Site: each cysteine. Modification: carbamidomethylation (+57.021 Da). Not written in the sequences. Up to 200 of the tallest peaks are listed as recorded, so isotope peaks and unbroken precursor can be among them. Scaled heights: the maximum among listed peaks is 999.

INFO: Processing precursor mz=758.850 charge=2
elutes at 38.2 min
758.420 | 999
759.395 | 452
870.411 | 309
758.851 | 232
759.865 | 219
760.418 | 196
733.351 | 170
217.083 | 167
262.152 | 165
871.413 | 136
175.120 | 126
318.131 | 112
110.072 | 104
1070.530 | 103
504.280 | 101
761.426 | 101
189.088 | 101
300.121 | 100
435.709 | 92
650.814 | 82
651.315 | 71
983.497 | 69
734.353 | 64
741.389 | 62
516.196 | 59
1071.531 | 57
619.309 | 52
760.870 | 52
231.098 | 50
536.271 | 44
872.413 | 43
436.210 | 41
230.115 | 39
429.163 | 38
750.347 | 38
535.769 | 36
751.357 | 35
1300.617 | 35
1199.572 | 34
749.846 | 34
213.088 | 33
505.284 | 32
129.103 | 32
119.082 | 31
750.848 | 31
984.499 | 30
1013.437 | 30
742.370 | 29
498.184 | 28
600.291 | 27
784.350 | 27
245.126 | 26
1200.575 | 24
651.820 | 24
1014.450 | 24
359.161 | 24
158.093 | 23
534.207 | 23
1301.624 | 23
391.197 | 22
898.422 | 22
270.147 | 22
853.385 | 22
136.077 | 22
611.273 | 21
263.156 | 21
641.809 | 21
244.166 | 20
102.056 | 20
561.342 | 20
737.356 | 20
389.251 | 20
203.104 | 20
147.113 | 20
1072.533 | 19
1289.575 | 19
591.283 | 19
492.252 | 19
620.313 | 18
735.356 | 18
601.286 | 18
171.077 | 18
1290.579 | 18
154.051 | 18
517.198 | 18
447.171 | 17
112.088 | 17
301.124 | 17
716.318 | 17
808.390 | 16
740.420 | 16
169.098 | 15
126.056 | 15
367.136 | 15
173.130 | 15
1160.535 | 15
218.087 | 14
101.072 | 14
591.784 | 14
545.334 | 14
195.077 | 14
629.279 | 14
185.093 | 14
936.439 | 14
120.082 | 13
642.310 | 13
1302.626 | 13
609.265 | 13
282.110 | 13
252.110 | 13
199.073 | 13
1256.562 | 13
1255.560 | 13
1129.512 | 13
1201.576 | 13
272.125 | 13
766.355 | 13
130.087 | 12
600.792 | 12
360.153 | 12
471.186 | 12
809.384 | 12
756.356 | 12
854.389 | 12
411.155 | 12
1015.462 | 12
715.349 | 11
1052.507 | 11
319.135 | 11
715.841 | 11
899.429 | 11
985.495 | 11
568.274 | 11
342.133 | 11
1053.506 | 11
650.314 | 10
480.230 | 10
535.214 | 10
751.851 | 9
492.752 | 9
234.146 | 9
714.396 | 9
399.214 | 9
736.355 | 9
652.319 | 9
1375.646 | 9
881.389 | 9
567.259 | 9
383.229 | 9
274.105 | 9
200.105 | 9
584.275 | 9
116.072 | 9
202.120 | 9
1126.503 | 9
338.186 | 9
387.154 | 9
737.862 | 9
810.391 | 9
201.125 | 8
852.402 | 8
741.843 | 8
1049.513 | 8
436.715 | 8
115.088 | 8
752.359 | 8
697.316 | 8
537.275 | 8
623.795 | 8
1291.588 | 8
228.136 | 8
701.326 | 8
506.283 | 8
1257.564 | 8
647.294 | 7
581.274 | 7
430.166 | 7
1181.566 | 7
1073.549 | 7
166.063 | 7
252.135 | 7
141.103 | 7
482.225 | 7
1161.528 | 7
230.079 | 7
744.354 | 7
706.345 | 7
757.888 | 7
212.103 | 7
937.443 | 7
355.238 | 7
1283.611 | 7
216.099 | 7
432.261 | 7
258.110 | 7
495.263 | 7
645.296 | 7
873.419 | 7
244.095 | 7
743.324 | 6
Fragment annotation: 102.056 imm. E, 110.072 imm. H, 112.088 imm. R-NH3, 158.093 y1-NH3, 173.130 internal SI-CO, 175.120 y1, 189.088 a2, 199.073 b2-H2O, 201.125 internal SI, 203.104 internal ET-CO, 213.088 internal ET-H2O, 217.083 b2, 218.087 b2 iso1, 230.079 internal ND, 231.098 internal ET, 245.126 y2-NH3, 252.110 internal HN, 262.152 y2, 263.156 y2 iso1, 300.121 b3-H2O, 301.124 b3-H2O iso1, 318.131 b3, 319.135 b3 iso1, 338.186 internal SIH, 367.136 internal HND, 391.197 y3, 429.163 b4-H2O, 430.166 b4-H2O iso1, 435.709 y7^2, 436.210 y7^2 iso1, 436.715 y7^2 iso2, 447.171 b4, 492.252 y8^2, 492.752 y8^2 iso1, 504.280 y4, 505.284 y4 iso1, 506.283 y4 iso2, 516.196 b5-H2O, 517.198 b5-H2O iso1, 534.207 b5, 535.214 b5 iso1, 535.769 y9^2, 536.271 y9^2 iso1, 591.283 y10-H2O^2, 591.784 y10-H2O^2 iso1, 600.291 y10^2, 600.792 y10^2 iso1, 619.309 y5, 620.313 y5 iso1, 629.279 b6-H2O, 641.809 y11-H2O^2, 642.310 y11-H2O^2 iso1, 647.294 b6, 650.814 y11^2, 651.315 y11^2 iso1, 651.820 y11^2 iso2, 652.319 y11^2 iso3, 716.318 y6-NH3, 733.351 y6, 734.353 y6 iso1, 735.356 y6 iso2, 736.355 y6 iso3, 749.846 prec-H2O^2, 750.347 prec-H2O^2 iso1, 750.848 prec-H2O^2 iso2, 756.356 a7, 758.851 prec^2, 784.350 b7, 852.402 y7-H2O, 853.385 y7-NH3, 854.389 y7-NH3 iso1, 870.411 y7, 871.413 y7 iso1, 872.413 y7 iso2, 873.419 y7 iso3, 983.497 y8, 984.499 y8 iso1, 985.495 y8 iso2, 1070.530 y9, 1071.531 y9 iso1, 1072.533 y9 iso2, 1126.503 b10, 1181.566 y10-H2O, 1199.572 y10, 1200.575 y10 iso1, 1201.576 y10 iso2, 1255.560 b11, 1256.562 b11 iso1, 1257.564 b11 iso2, 1300.617 y11, 1301.624 y11 iso1, 1302.626 y11 iso2
Proposed peptide: SETESIHNDLESR
Match confidence: near certain, 99%
PTMs: none
Molecular formula: C60H97N19O27
Organism: Candida albicans

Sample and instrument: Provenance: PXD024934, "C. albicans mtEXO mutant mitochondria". The sample derives from Candida albicans. Sample details: material: isolated mitochondria; extract: FASP trypsin digest. The protease here was trypsin. Fragmentation: HCD; instrument: LTQ Orbitrap Elite.